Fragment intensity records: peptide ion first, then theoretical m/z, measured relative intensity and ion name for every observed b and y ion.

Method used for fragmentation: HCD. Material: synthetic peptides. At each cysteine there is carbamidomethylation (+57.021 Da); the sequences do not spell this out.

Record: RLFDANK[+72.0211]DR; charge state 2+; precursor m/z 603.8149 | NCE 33
175.1190 (69) "y1"
270.1924 (4) "b2"
290.1459 (3) "y2"
302.1661 (2) "b5(2+)"
417.2609 (7) "b3"
459.2456 (4) "b7(2+)"
469.2223 (1) "y7(2+)"
490.2620 (3) "y3"
516.7591 (1) "b8(2+)"
525.7643 (1) "y8(2+)"
532.2878 (83) "b4"
603.3250 (7) "b5"
675.3420 (100) "y5"
717.3679 (15) "b6"
790.3690 (11) "y6"
917.4839 (10) "b7"
937.4374 (23) "y7"
1032.5109 (53) "b8"
1050.5215 (38) "y8"

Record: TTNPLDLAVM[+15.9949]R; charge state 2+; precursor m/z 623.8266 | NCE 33
175.1190 (38) "y1"
203.1026 (30) "b2"
317.1456 (4) "b3"
322.1544 (8) "y2"
421.2228 (19) "y3"
465.7575 (50) "y8(2+)"
492.2599 (31) "y4"
522.7789 (5) "y9(2+)"
573.3028 (4) "y10(2+)"
605.3439 (41) "y5"
720.3709 (84) "y6"
833.4550 (30) "y7"
930.5077 (100) "y8"
1044.5507 (26) "y9"

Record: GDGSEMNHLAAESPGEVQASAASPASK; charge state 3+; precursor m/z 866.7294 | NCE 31
147.1128 (92) "y1"
234.1448 (12) "y2"
402.2347 (100) "y4"
446.1518 (16) "b5"
560.3038 (33) "y6"
577.1923 (6) "b6"
631.3409 (16) "y7"
650.2672 (7) "b13(2+)"
650.3306 (59) "y14(2+)"
693.8466 (16) "y15(2+)"
718.3730 (75) "y8"
727.3043 (7) "b15(2+)"
789.4101 (88) "y9"
828.2941 (5) "b8"
841.3597 (5) "b17(2+)"
917.4687 (39) "y10"
940.9076 (12) "b19(2+)"
941.3782 (48) "b9"
1012.4153 (59) "b10"
1016.5371 (39) "y11"
1055.4607 (14) "b22(2+)"
1083.4524 (41) "b11"
1098.9768 (33) "b23(2+)"
1141.5396 (2) "y23(2+)"
1145.5797 (25) "y12"
1212.4950 (35) "b12"
1299.5270 (71) "b13"
1299.6539 (20) "y14"
1582.6438 (19) "b16"

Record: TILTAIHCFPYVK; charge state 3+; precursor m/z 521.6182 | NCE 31
147.1128 (70) "y1"
215.1390 (100) "b2"
246.1812 (29) "y2"
328.2231 (1) "b3"
429.2708 (3) "b4"
475.7313 (50) "y7(2+)"
506.2973 (44) "y4"
532.2733 (14) "y8(2+)"
567.7919 (32) "y9(2+)"
618.3157 (38) "y10(2+)"
653.3657 (24) "y5"
659.3367 (2) "b11(2+)"
674.8577 (62) "y11(2+)"
708.8708 (1) "b12(2+)"
731.3998 (6) "y12(2+)"
813.3964 (35) "y6"
950.4553 (41) "y7"
1063.5393 (13) "y8"
1134.5764 (10) "y9"
1235.6241 (3) "y10"

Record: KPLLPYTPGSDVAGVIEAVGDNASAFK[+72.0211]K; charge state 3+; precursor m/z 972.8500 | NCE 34
147.1128 (23) "y1"
226.1550 (5) "b2"
339.2391 (8) "b3"
347.2289 (51) "y2"
419.2269 (6) "y7(2+)"
452.3231 (49) "b4"
494.2973 (43) "y3"
565.3344 (24) "y4"
585.3137 (9) "b11(2+)"
634.8479 (13) "b12(2+)"
652.3665 (29) "y5"
670.3665 (8) "b13(2+)"
698.8772 (24) "b14(2+)"
712.4392 (4) "b6"
723.4036 (13) "y6"
748.4114 (17) "b15(2+)"
813.4869 (28) "b7"
837.4465 (21) "y7"
952.4734 (20) "y8"
1009.4949 (100) "y9"
1052.5315 (6) "y21(2+)"
1108.5634 (42) "y10"
1169.6201 (16) "b11"
1179.6005 (34) "y11"
1268.6885 (12) "b12"
1308.6431 (29) "y12"
1339.7256 (16) "b13"
1396.7471 (27) "b14"
1421.7271 (18) "y13"
1495.8156 (21) "b15"
1608.8995 (5) "b16"

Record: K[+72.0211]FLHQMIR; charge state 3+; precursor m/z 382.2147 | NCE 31
175.1190 (100) "y1"
231.1416 (1) "b3(2+)"
274.1547 (1) "y4(2+)"
288.2030 (26) "y2"
299.6710 (7) "b4(2+)"
342.6841 (85) "y5(2+)"
348.1918 (22) "b2"
363.7003 (8) "b5(2+)"
399.2262 (44) "y6(2+)"
419.2435 (21) "y3"
461.2758 (30) "b3"
472.7604 (31) "y7(2+)"
547.3021 (61) "y4"
598.3348 (6) "b4"
684.3610 (22) "y5"
726.3933 (1) "b5"